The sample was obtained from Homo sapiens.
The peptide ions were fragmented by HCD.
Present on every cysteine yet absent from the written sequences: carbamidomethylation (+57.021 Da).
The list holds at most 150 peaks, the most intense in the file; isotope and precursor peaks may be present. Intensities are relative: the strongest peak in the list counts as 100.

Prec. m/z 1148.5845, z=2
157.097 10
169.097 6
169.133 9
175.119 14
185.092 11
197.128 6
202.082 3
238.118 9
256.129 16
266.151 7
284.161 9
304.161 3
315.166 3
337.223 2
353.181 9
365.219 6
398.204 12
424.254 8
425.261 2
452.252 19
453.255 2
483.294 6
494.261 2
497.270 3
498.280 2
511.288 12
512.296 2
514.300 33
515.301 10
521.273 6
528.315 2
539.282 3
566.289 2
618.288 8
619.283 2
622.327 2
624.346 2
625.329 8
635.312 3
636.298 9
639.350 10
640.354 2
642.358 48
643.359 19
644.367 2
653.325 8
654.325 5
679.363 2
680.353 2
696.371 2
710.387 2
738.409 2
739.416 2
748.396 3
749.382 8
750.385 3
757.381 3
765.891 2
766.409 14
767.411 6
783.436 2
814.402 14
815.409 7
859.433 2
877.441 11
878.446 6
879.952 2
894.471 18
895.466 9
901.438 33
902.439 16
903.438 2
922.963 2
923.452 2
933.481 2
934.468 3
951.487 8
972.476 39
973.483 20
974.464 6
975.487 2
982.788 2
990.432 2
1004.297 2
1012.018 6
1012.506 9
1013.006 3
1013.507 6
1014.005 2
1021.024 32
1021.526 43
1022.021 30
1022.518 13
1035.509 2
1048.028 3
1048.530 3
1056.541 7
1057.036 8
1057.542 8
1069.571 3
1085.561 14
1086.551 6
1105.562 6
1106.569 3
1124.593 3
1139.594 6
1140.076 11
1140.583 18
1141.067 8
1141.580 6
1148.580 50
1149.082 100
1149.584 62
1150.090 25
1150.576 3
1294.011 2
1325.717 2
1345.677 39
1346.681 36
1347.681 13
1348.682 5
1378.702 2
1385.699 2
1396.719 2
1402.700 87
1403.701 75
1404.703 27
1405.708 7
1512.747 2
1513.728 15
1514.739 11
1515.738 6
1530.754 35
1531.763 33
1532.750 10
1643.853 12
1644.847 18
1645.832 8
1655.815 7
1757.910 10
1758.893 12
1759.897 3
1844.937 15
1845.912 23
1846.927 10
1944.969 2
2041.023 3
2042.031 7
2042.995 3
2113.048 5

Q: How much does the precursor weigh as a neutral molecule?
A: 2295.154 Da, found by subtracting 1.00728 from the m/z and multiplying the difference by 2.

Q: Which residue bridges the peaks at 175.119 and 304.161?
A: The interval measures 129.042 and matches glutamate (E), residue mass 129.043.

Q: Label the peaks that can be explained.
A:
- a2, 157.097
- internal PA, 169.097
- internal PV-CO, 169.133
- y1, 175.119
- b2, 185.092
- internal PV, 197.128
- internal SN, 202.082
- b3-H2O, 238.118
- b3, 256.129
- internal PAP, 266.151
- internal PVS, 284.161
- y2, 304.161
- internal SNL, 315.166
- b4, 353.181
- internal PAPV, 365.219
- internal PVSN, 398.204
- a5, 424.254
- a5+i, 425.261
- b5, 452.252
- b5+i, 453.255
- y4-NH3, 497.270
- a6, 511.288
- a6+i, 512.296
- y4, 514.300
- y4+i, 515.301
- b6-H2O, 521.273
- b6, 539.282
- y5-H2O, 624.346
- y5-NH3, 625.329
- b7-H2O, 635.312
- b7-NH3, 636.298
- internal PVSNLQ, 639.350
- internal PVSNLQ+i, 640.354
- y5, 642.358
- y5+i, 643.359
- y5+2i, 644.367
- b7, 653.325
- b7+i, 654.325
- b8-H2O, 748.396
- b8-NH3, 749.382
- b8-NH3+i, 750.385
- y6, 757.381
- y14(2+), 765.891
- b8, 766.409
- b8+i, 767.411
- y7, 814.402
- y7+i, 815.409
- b9-NH3, 877.441
- b9-NH3+i, 878.446
- b9, 894.471
- y8, 901.438
- y8+i, 902.439
- y8+2i, 903.438
- y17(2+), 922.963
- b10-H2O, 933.481
- b10-NH3, 934.468
- b10, 951.487
- y9, 972.476
- y9+i, 973.483
- y19-H2O(2+), 1012.018
- y19-NH3(2+), 1012.506
- y19-NH3(2+)+i, 1013.006
- y19-NH3(2+)+2i, 1013.507
- y19-NH3(2+)+3i, 1014.005
- y19(2+), 1021.024
- y19(2+)+i, 1021.526
- y19(2+)+2i, 1022.021
- y19(2+)+3i, 1022.518
- y20-NH3(2+), 1048.028
- y20-NH3(2+)+i, 1048.530
- y20(2+), 1056.541
- y20(2+)+i, 1057.036
- y20(2+)+2i, 1057.542
- y10, 1085.561
- parent-NH3(2+), 1140.076
- parent-NH3(2+)+i, 1140.583
- parent(2+), 1148.580
- parent(2+)+i, 1149.082
- parent(2+)+2i, 1149.584
- parent(2+)+3i, 1150.090
- y12, 1345.677
- y12+i, 1346.681
- y12+2i, 1347.681
- y12+3i, 1348.682
- b14-NH3, 1378.702
- y13, 1402.700
- y13+i, 1403.701
- y13+2i, 1404.703
- y13+3i, 1405.708
- y14-H2O, 1512.747
- y14-NH3, 1513.728
- y14-NH3+i, 1514.739
- y14-NH3+2i, 1515.738
- y14, 1530.754
- y14+i, 1531.763
- y15, 1643.853
- y15+i, 1644.847
- y19, 2041.023

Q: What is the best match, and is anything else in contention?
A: SPAPVSNLQGPYLASGDQPLER (almost certain)

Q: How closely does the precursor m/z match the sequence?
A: The calculated value is m/z 1148.5820, and the resulting error is +2.1 ppm.

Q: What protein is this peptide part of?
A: Voltage-dependent L-type calcium channel subunit beta-1 (CACNB1, Q02641), residues 436 to 457.

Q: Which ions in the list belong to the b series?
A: b2, b3, b4, b5, b6, b7, b8, b9 and b10.

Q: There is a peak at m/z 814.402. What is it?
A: m/z 814.402, ion y7, the last 7 residues (GDQPLER), charge 1+.